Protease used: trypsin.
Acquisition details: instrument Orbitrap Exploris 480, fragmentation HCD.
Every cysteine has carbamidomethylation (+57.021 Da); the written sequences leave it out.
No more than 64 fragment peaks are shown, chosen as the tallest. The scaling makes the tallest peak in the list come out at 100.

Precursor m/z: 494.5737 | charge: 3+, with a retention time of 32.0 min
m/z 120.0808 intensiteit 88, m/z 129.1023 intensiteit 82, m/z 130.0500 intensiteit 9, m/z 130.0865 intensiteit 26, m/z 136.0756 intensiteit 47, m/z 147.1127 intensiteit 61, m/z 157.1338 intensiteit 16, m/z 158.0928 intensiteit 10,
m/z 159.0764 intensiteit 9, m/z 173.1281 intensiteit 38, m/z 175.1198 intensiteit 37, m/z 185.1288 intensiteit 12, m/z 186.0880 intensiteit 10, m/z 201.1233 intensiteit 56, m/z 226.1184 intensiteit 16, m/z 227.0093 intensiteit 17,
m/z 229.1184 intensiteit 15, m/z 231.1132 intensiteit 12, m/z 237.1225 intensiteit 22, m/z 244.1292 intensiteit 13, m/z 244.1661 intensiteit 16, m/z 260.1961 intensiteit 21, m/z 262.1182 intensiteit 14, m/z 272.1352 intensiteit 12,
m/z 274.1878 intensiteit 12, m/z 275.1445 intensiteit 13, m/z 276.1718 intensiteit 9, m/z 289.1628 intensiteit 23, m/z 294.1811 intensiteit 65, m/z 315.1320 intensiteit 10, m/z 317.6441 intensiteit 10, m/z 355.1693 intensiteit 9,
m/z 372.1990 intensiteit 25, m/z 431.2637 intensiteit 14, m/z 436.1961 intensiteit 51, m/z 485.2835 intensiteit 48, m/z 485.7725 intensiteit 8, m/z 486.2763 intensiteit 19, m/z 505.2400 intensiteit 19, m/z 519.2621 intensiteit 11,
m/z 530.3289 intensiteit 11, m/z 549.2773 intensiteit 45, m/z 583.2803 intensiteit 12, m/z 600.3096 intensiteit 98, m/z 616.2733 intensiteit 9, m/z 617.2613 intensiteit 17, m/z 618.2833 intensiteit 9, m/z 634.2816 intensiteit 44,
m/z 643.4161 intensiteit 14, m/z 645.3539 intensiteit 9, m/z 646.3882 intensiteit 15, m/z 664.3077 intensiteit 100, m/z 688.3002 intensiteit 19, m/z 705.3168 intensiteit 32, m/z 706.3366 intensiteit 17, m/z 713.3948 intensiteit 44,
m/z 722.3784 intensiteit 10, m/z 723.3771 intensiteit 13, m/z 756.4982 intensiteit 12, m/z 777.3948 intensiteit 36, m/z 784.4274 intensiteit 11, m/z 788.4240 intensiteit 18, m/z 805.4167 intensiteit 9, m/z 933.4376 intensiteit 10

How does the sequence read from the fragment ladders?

The precursor appears at m/z 494.5737 with charge 3+; its neutral mass is 1480.699 Da.

y series, reading in from the C-terminus, initial value water plus a proton (19.018):
y1 175.1198: +156.1020 = R
y2 289.1628: +114.0430 = N
y3 436.1961: +147.0333 = M(+15.99)
y4 549.2773: +113.0812 = L/I
y5 664.3077: +115.0304 = D
y6 777.3948: +113.0871 = L/I
Remainder from the last y ion to MH+: 704.31 = an unassigned stretch

The b series goes from the N-terminus, and its starting value is a proton (1.007):
b2 244.1292: +243.1219 = a gap, perhaps D + K, or R + S
b4 505.2400: +261.1108 = a gap, perhaps F + N
b5 634.2816: +129.0416 = E
b6 705.3168: +71.0352 = A
b8 933.4376: +228.1208 = a gap, perhaps D + L/I, or E + V

Together the steps give [243.1219 Da][261.1108 Da]EALDLM[Oxidation]NR, with each open stretch written as its mass. L stands for leucine or isoleucine, which have the same mass.

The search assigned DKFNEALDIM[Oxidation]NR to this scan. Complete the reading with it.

DK weighs 243.122, for the gap of 243.1219.
FN weighs 261.111, for the gap of 261.1108.
The peptide's calculated mass is 1480.698 Da.

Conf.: almost certain
Ion assignments:
y1 +R	175.1198
y2 +N	289.1628
y3 +M[Oxidation]	436.1961
y4 +I	549.2773
y4^2	275.1445
y5 +D	664.3077
y6 +L	777.3948
b2 +DK	244.1292
b4 +FN	505.2400
b5 +E	634.2816
b5^2	317.6441
b6 +A	705.3168
b8 +LD	933.4376
y1-17	158.0928
y2-17	272.1352
y3-64	372.1990
y4-64	485.2835
y5-64	600.3096
y6-64	713.3948
y7-64	784.4274
b2-18	226.1184
b5-18	616.2733
b5-17	617.2613
b6-17	688.3002
internal NEA	315.1320
imm(F)	120.0808